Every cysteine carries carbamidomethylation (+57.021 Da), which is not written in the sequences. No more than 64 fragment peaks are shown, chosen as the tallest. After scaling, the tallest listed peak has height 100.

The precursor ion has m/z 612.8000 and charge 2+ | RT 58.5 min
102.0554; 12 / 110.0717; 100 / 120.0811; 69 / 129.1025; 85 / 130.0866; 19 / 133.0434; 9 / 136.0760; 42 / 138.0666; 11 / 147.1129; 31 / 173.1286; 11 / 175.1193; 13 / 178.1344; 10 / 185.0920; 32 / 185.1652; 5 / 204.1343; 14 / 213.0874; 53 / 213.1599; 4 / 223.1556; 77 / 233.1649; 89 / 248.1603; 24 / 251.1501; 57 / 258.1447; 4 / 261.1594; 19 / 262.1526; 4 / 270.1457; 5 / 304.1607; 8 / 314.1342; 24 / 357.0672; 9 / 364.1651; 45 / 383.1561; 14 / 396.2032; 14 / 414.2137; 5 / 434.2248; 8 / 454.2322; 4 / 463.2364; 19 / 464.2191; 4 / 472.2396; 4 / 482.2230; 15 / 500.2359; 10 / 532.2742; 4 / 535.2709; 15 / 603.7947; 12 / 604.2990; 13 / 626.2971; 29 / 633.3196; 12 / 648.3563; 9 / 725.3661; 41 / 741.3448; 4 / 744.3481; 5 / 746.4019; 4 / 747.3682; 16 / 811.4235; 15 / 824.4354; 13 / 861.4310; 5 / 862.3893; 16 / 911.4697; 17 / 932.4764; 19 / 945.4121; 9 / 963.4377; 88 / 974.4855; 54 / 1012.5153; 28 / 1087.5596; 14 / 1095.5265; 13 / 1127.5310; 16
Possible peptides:
* PDTSVVYVCGK, probability 99%
Chemical formula: C53H85N13O18S
Calculated monoisotopic mass: 1223.5856 Da
Matched intensity: 41%
Bond coverage: 10 of 10
Measured neutral mass: 1223.585 Da
Residues whose order the peaks leave open: none
Matched peaks:
y(1)-18	129.1025
b(2)	213.0874
y(3)	364.1651
Y immonium	136.0760
y(6)	725.3661
a(2)	185.0920
y(1)	147.1129
y(5)	626.2971
y(9)	1012.5153
b(3)	314.1342
y(4)	463.2364
y(1)-17	130.0866
y(8)	911.4697
y(10)	1127.5310
b(5)-18	482.2230
y(2)	204.1343
b(4)-18	383.1561
y(7)	824.4354
p-18(2+)+i	604.2990
p-18(2+)	603.7947
b(5)	500.2359
C(cam) immonium	133.0434
b(8)	861.4310
a(5)	472.2396

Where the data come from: The origin of the sample is Homo sapiens. Sample conditions: strain: MCF7; material: cell line. Fragmentation was done with HCD.